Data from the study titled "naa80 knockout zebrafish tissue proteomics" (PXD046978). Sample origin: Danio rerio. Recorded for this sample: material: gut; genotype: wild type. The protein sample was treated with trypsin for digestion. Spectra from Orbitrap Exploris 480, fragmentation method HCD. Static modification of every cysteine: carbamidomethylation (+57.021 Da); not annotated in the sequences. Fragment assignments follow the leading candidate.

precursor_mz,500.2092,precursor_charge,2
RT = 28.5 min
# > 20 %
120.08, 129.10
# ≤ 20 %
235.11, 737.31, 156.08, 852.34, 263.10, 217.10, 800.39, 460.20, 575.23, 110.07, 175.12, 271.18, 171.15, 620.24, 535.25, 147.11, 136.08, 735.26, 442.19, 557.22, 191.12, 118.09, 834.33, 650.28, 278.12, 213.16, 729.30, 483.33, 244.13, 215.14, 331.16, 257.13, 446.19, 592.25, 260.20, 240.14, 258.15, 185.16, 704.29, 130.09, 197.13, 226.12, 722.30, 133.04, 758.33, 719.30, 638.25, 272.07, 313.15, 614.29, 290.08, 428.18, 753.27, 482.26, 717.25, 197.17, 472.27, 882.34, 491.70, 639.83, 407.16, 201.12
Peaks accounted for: [(120.08, "immonium F"), (235.11, "a2"), (737.31, "y6"), (852.34, "y7"), (263.10, "b2"), (460.20, "int(SDKE)"), (535.25, "y4"), (118.09, "y1"), (834.33, "y7-H2O"), (650.28, "y5"), (278.12, "y2"), (244.13, "int(DK)"), (331.16, "int(SDK)"), (446.19, "int(DSDK)"), (240.14, "int(KE-H2O)"), (258.15, "int(KE)"), (704.29, "b6-H2O"), (722.30, "b6"), (133.04, "immonium C(cam)"), (719.30, "y6-H2O"), (272.07, "int(EC-H2O)"), (313.15, "int(SDK-H2O)"), (290.08, "int(EC)"), (882.34, "b7"), (491.70, "p-NH3++"), (407.16, "y3")]
Proposed sequence: FDSDKECV (0.99)
Precursor error: +2.3 ppm
Share of listed intensity explained: 55%
Cleavages seen: 7 of 7
Protein match: Uncharacterized protein LOC322379 precursor (tfpil, E7FAB1)
Protein positions: 67-74
Protein's organism: Danio rerio
Specificity: one end was not made by the enzyme
Residues whose order the peaks leave open: none